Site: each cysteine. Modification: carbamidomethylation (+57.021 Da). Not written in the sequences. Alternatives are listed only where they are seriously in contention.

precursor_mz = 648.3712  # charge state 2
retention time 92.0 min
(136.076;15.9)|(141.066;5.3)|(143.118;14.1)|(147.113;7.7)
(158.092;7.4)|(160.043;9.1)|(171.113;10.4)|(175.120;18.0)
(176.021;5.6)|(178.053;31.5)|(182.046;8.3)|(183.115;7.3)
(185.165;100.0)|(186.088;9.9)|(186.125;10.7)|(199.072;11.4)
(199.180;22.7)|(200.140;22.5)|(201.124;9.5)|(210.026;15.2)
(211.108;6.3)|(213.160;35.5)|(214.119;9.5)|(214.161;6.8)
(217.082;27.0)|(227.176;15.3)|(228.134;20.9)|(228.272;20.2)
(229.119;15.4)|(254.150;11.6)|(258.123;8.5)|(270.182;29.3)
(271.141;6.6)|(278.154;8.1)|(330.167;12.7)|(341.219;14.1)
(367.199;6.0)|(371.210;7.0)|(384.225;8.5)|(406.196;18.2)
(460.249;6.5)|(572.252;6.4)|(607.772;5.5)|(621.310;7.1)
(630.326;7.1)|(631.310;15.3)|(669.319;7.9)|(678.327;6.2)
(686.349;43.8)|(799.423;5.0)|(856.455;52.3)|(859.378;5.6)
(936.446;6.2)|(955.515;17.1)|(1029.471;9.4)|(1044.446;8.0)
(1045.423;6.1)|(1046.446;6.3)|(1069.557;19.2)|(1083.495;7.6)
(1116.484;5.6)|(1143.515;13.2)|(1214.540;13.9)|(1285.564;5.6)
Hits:
- ILNVGLPELGDR, probability 99%
Chemical formula: C57H98N16O18
Error: +2.6 ppm
Intensity explained: 30%
Bonds covered: 7 of 11
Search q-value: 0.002
Source protein: Uncharacterized protein LOC112459757 isoform X1 (LOC112459757, A0A6J1QGM3)
Peptide ends: one end was not made by the enzyme
Peak annotations:
158.092 y1-NH3
175.120 y1
199.180 a2
227.176 b2
270.182 int(VGL)
271.141 int(NVG)
341.219 b3
384.225 int(LNVG)
460.249 y4
669.319 y6-NH3
686.349 y6
799.423 y7
856.455 y8
955.515 y9
1069.557 y10

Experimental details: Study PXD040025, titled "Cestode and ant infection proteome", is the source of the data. The biological source of the sample is Temnothorax nylanderi. Cleavage enzyme: trypsin. Instrument: Q Exactive HF, HCD.